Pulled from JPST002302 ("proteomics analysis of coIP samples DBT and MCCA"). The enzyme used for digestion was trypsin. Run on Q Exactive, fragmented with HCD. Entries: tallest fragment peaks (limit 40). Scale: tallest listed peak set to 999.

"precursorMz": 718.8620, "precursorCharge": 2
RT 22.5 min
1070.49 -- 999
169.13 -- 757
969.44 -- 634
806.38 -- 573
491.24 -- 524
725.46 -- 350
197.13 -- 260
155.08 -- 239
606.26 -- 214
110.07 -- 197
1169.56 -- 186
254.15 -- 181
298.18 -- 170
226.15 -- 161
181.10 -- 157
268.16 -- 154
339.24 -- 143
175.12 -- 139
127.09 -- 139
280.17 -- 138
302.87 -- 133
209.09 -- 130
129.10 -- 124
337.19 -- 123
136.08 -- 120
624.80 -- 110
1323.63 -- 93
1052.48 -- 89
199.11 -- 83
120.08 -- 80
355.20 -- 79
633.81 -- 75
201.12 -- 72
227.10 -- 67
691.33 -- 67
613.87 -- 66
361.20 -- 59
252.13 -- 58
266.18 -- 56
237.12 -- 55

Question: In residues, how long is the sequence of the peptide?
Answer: Residues: 13.

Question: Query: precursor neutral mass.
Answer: That works out to 1435.709 Da: (m/z − 1.00728) × 2.

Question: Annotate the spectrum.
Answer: y9 at 1070.49, PV-CO internal at 169.13, y8 at 969.44, y7 at 806.38, y4 at 491.24, PV internal at 197.13, GP internal at 155.08, y5 at 606.26, y10 at 1169.56, GPV internal at 254.15, PVT internal at 298.18, b3 at 268.16, y1 at 175.12, GP-CO internal at 127.09, PVT-H2O internal at 280.17, immonium Y at 136.08, y11-H2O^2 at 624.80, y12 at 1323.63, y9-H2O at 1052.48, GPVT internal at 355.20, y11^2 at 633.81, VT internal at 201.12

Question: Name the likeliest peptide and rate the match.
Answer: IGPVTYSLDGC[Carbamidomethyl]VR - very strong

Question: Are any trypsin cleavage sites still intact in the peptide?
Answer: No missed sites.

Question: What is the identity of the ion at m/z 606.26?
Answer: At m/z 606.26: y5, corresponding to the last 5 residues (DGCVR), charge 1+.